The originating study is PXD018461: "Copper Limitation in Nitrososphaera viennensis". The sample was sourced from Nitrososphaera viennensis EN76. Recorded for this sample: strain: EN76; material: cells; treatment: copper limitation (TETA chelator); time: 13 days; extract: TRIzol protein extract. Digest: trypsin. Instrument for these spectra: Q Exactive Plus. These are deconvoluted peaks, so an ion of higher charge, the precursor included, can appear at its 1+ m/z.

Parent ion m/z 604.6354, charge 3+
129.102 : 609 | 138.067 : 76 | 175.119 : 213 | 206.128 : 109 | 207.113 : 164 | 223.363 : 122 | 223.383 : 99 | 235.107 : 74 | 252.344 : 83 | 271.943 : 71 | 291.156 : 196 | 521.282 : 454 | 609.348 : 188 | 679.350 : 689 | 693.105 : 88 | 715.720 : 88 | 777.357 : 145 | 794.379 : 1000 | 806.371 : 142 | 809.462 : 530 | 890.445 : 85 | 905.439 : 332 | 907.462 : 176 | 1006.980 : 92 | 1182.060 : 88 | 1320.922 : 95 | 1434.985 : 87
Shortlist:
#1 FSQAEKDVIDSAAFQR (high, 90%)
PTMs: none | Formula: C79H122N22O27 | Bond coverage: 7 of 15 | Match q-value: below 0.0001 | Source protein: Putative metal dependent phosphohydrolase (NVIE_027920, A0A060HKM5) | Taxon: Nitrososphaera viennensis | Residues the ladder does not order: F1-S2, Q3-D7, S11-A12, A13-Q15
Peak identities: y(1) (175.119), a(2) (207.113), b(2) (235.107), y(4) (521.282), y(6) (679.350), y(7)-NH3 (777.357), y(7) (794.379), b(7) (806.371), y(8)-NH3 (890.445), b(8) (905.439), y(8) (907.462)